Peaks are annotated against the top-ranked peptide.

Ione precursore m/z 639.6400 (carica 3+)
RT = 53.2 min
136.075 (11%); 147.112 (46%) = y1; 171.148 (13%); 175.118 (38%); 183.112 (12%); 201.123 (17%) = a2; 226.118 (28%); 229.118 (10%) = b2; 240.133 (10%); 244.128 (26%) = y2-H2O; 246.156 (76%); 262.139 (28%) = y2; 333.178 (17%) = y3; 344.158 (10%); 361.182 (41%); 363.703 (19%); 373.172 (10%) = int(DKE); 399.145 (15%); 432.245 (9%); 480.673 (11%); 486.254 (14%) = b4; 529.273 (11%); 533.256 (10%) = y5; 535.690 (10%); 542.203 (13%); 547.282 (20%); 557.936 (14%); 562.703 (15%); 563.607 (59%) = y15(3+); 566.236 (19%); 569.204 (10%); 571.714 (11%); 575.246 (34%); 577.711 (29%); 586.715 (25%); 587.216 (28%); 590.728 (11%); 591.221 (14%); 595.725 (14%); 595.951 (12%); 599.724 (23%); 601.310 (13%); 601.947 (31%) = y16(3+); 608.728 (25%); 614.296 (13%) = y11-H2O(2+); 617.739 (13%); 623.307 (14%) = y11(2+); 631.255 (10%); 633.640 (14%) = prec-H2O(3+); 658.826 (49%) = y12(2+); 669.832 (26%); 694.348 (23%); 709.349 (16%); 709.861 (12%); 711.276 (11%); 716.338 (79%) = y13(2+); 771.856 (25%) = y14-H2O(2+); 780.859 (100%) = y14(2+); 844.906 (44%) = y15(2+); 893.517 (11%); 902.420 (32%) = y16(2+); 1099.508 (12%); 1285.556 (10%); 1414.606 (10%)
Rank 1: LDKEN[Deamidated]AIDRAEQAEADK
Posterior probability: 45%
Competing matches: LDKEN[Deamidated]ALDRAEQAEADK - 45%
The I/L forms fit the peaks equally well.

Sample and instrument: The sample was taken from Homo sapiens. Conditions of this sample: material: saphenous vein tissue; clinical group: normal saphenous vein; extract: 4 M guanidine hydrochloride extract. Proteins were digested with trypsin. How were the ions fragmented? By HCD.